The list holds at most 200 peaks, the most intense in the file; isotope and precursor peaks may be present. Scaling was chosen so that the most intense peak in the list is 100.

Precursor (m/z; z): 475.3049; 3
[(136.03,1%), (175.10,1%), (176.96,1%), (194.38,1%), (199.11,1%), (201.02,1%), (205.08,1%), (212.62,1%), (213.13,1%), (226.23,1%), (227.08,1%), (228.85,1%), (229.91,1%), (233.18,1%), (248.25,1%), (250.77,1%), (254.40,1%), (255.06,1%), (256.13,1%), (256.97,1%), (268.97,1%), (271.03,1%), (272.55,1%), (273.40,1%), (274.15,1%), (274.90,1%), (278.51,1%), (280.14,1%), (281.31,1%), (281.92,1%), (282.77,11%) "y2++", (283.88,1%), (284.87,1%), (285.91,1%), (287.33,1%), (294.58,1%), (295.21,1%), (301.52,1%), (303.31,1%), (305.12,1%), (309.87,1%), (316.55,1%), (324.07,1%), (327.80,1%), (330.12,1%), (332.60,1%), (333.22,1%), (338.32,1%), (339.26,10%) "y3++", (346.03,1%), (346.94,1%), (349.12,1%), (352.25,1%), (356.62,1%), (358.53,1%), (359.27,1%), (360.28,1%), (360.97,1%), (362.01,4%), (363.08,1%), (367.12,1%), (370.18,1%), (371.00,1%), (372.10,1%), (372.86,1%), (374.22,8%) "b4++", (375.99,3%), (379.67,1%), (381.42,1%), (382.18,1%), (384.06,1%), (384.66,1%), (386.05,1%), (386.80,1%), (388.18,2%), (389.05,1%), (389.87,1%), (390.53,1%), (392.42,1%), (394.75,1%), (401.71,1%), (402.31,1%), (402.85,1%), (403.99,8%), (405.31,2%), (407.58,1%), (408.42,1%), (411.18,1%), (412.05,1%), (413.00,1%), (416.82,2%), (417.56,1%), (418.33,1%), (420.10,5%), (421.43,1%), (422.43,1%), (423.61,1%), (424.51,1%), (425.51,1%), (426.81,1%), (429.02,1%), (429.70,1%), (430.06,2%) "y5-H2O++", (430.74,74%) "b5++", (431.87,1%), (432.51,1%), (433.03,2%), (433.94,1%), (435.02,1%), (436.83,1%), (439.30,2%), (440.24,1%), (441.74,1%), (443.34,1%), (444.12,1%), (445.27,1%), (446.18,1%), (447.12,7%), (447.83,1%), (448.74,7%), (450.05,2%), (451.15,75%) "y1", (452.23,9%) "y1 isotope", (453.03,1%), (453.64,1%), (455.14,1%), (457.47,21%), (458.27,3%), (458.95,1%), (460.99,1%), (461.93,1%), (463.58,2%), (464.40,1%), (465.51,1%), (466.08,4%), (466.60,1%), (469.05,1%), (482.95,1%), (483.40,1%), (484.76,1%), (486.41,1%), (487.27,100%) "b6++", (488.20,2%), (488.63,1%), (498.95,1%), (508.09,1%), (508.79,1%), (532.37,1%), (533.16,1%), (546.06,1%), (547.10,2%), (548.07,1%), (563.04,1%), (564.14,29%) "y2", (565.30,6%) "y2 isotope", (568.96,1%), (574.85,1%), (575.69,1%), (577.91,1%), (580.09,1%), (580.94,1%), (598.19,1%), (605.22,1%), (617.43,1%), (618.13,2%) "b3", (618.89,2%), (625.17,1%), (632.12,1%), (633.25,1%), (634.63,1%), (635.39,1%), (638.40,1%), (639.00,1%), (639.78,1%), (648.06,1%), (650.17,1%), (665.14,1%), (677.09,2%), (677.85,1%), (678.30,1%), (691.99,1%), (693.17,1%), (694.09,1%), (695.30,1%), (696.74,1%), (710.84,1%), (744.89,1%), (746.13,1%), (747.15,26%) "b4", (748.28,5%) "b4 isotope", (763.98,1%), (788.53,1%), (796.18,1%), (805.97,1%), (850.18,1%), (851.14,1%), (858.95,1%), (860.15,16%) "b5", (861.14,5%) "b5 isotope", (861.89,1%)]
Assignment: [TMTpro]-EIAEILK[TMTpro]
Probability: 0.99
Modified residues: a TMTpro tag on the N-terminus and a TMTpro tag on K7
Formula: C53[13C]14H116N10[15N]4O18
Calculated mass: 1422.8943 Da
Mass error: -1.0 ppm
Matched intensity: 73%
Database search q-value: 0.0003
Neutral mass: 1422.893 Da
Residues whose order the peaks leave open: E1-A3

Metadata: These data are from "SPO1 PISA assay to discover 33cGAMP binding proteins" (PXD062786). Organism: Bacillus phage SPO1. Protease: trypsin. The fragmentation method was CID, and the measurements were made on Orbitrap Eclipse. The fragment scans are low resolution (about ±0.5 m/z).